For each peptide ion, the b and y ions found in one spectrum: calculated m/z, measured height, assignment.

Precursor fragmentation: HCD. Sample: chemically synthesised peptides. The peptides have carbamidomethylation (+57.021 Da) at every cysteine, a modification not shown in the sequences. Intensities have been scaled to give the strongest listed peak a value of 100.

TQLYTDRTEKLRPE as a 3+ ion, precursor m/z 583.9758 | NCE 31
230.114 | 41 = b2; 245.113 | 1 = y2; 343.198 | 6 = b3;
514.298 | 2 = y4; 514.796 | 7 = y8^2+; 572.309 | 7 = y9^2+;
622.833 | 16 = y10^2+; 642.393 | 2 = y5; 704.365 | 52 = y11^2+;
760.907 | 100 = y12^2+; 824.936 | 3 = y13^2+

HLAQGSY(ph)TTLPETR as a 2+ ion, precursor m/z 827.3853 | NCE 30
175.119 | 8 = y1; 251.150 | 100 = b2; 276.167 | 23 = y2;
322.187 | 20 = b3; 450.246 | 15 = b4; 502.262 | 57 = y4;
507.267 | 6 = b5; 594.299 | 3 = b6; 615.346 | 9 = y5;
716.394 | 4 = y6; 817.441 | 9 = y7; 837.329 | 3 = b7;
1060.471 | 3 = y8; 1147.503 | 15 = y9; 1152.509 | 20 = b10;
1204.525 | 40 = y10; 1332.583 | 3 = y11; 1378.604 | 7 = b12;
1403.620 | 83 = y12; 1516.704 | 10 = y13

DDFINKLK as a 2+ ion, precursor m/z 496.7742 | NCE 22
231.061 | 25 = b2; 378.130 | 50 = b3; 381.747 | 100 = y6^2+;
439.261 | 75 = y7^2+; 502.335 | 50 = y4; 615.419 | 50 = y5;
762.487 | 25 = y6

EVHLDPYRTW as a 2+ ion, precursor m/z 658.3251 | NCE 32
205.097 | 2 = y1; 306.145 | 2 = y2; 366.177 | 47 = b3;
462.246 | 2 = y3; 479.261 | 4 = b4; 505.756 | 1 = b8^2+;
544.270 | 44 = y8^2+; 556.280 | 2 = b9^2+; 593.804 | 3 = y9^2+;
594.288 | 10 = b5; 625.309 | 2 = y4; 722.362 | 100 = y5;
837.389 | 33 = y6; 950.473 | 27 = y7; 1087.532 | 6 = y8

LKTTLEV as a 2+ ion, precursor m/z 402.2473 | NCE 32
118.086 | 100 = y1; 242.186 | 23 = b2; 247.129 | 5 = y2;
343.234 | 11 = b3; 444.282 | 22 = b4; 557.366 | 17 = b5;
686.408 | 15 = b6; 690.403 | 16 = y6

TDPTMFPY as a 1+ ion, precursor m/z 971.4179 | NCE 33
182.081 | 4 = y1; 217.082 | 5 = b2; 279.134 | 100 = y2;
314.135 | 13 = b3; 415.182 | 17 = b4; 426.202 | 47 = y3;
546.223 | 40 = b5; 693.291 | 54 = b6; 755.343 | 6 = y6

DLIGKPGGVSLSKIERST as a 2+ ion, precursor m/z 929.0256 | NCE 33
229.118 | 49 = b2; 342.202 | 15 = b3; 363.199 | 7 = y3;
399.224 | 7 = b4; 492.241 | 3 = y4; 527.319 | 2 = b5;
588.833 | 1 = y11^2+; 605.325 | 4 = y5; 617.344 | 1 = y12^2+;
624.372 | 3 = b6; 665.870 | 31 = y13^2+; 729.917 | 11 = y14^2+;
733.420 | 2 = y6; 758.428 | 16 = y15^2+; 814.970 | 7 = y16^2+;
820.452 | 7 = y7; 869.497 | 1 = b17^2+; 871.512 | 4 = y17^2+;
933.536 | 3 = y8; 1020.568 | 10 = y9; 1119.637 | 3 = y10;
1124.631 | 2 = b12; 1176.658 | 5 = y11; 1233.680 | 8 = y12;
1330.733 | 100 = y13; 1515.849 | 3 = y15

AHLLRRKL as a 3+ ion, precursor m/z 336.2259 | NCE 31
209.103 | 32 = b2; 260.197 | 2 = y2; 286.703 | 5 = y4^2+;
322.187 | 3 = b3; 343.245 | 65 = y5^2+; 399.787 | 100 = y6^2+;
416.298 | 3 = y3; 468.317 | 60 = y7^2+

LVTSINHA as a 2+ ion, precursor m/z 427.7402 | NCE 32
213.160 | 40 = b2; 227.114 | 83 = y2; 341.157 | 48 = y3;
454.241 | 15 = y4; 541.273 | 28 = y5; 642.321 | 100 = y6;
741.389 | 11 = y7

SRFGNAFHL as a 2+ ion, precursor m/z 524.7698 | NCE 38
132.102 | 4 = y1; 244.140 | 8 = b2; 269.161 | 54 = y2;
317.159 | 2 = b6^2+; 416.229 | 3 = y3; 459.222 | 3 = b8^2+;
562.273 | 21 = b5; 633.310 | 77 = b6; 658.331 | 3 = y6;
780.379 | 100 = b7; 805.399 | 3 = y7; 917.438 | 3 = b8

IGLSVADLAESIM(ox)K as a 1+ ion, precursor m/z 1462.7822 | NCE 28
294.148 | 35 = y2; 494.264 | 95 = y4; 623.307 | 58 = y5;
656.361 | 71 = b7; 694.344 | 87 = y6; 769.445 | 60 = b8;
807.428 | 81 = y7; 840.483 | 69 = b9; 922.455 | 45 = y8;
969.525 | 81 = b10; 993.492 | 100 = y9; 1056.557 | 56 = b11

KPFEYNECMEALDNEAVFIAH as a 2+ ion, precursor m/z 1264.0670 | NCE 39
156.077 | 100 = y1; 226.155 | 10 = b2; 227.114 | 54 = y2;
340.198 | 9 = y3; 373.223 | 5 = b3; 487.266 | 10 = y4;
502.266 | 4 = b4; 586.335 | 1 = y5; 664.768 | 2 = b10^2+;
665.329 | 2 = b5; 700.286 | 2 = b11^2+; 779.372 | 2 = b6;
908.415 | 4 = b7; 1068.446 | 2 = b8; 1199.486 | 2 = b9;
1328.529 | 1 = b10

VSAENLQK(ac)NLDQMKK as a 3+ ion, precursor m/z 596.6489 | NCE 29
147.113 | 18 = y1; 187.108 | 19 = b2; 275.208 | 3 = y2;
523.787 | 3 = y8^2+; 534.307 | 8 = y4; 587.816 | 8 = y9^2+;
644.358 | 9 = y10^2+; 649.334 | 11 = y5; 701.380 | 24 = y11^2+;
742.373 | 2 = b7; 762.418 | 8 = y6; 765.901 | 23 = y12^2+;
801.419 | 68 = y13^2+; 844.935 | 100 = y14^2+; 876.461 | 18 = y7;
1046.566 | 17 = y8; 1174.625 | 13 = y9; 1287.709 | 3 = y10

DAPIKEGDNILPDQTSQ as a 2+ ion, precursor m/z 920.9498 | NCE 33
147.076 | 63 = y1; 187.071 | 7 = b2; 234.108 | 36 = y2;
284.124 | 18 = b3; 335.156 | 8 = y3; 397.208 | 4 = b4;
463.215 | 9 = y4; 525.303 | 3 = b5; 578.242 | 3 = y5;
654.346 | 11 = b6; 675.294 | 100 = y6; 711.367 | 4 = b7;
788.378 | 18 = y7; 826.394 | 6 = b8; 940.437 | 8 = b9;
1053.521 | 13 = b10; 1166.605 | 15 = b11